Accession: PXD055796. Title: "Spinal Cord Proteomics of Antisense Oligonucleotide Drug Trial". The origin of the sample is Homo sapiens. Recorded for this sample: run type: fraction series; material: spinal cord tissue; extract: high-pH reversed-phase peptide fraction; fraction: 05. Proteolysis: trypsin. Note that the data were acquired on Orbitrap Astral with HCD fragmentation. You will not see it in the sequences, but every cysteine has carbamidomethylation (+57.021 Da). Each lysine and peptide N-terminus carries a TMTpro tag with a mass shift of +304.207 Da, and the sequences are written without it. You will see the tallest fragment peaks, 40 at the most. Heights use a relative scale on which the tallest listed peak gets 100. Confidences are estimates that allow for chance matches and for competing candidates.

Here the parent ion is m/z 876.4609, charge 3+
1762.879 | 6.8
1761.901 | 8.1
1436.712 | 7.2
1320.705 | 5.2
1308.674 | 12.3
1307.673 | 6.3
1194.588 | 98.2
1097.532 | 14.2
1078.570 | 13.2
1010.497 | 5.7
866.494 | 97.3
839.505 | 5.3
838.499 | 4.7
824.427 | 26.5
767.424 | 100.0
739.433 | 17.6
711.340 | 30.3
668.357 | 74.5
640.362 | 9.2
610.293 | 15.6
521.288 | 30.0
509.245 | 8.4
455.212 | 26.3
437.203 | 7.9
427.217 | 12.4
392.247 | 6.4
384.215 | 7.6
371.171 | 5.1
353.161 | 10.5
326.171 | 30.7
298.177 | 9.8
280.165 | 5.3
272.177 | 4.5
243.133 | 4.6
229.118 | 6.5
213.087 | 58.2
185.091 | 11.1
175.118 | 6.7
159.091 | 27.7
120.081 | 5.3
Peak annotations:
* 175.118 = y(1)
* 509.245 = y(4)
* 610.293 = y(5)
* 711.340 = y(6)
* 824.427 = y(7)
* 1010.497 = y(8)
* 1097.532 = y(9)
* 1194.588 = y(10)
* 1307.673 = y(11)
* 1436.712 = y(12)
* 392.247 = b(1)
* 521.288 = b(2)
* 668.357 = b(3)
* 767.424 = b(4)
* 866.494 = b(5)
* 1078.570 = b(7)
* 1320.705 = b(9)
* 640.362 = a(3)
* 739.433 = a(4)
* 838.499 = a(5)
* 185.091 = internal-PS
* 213.087 = internal-PD
* 229.118 = internal-DL
* 243.133 = internal-LE
* 280.165 = internal-LPS-H2O
* 298.177 = internal-LPS
* 326.171 = internal-PDL
* 353.161 = internal-PSW-H2O
* 371.171 = internal-PSW
* 427.217 = internal-ELPS
* 455.212 = internal-PDLE
* 120.081 = imm(F)
* 159.091 = imm(W)
Interpretation: SEFVVPDLELPSWLTTGNYR, 99%
Mods: only the fixed ones
Calculated mass: 2626.3604 Da
Precursor mass error: +0.2 ppm
Matched intensity: 94%
Backbone bonds with an ion: 16 of 19
From protein: Ganglioside GM2 activator (GM2A, P17900)
Protein positions: 150-169
Protein's organism: Homo sapiens
Order not shown by the fragments: P6-D7, G17-Y19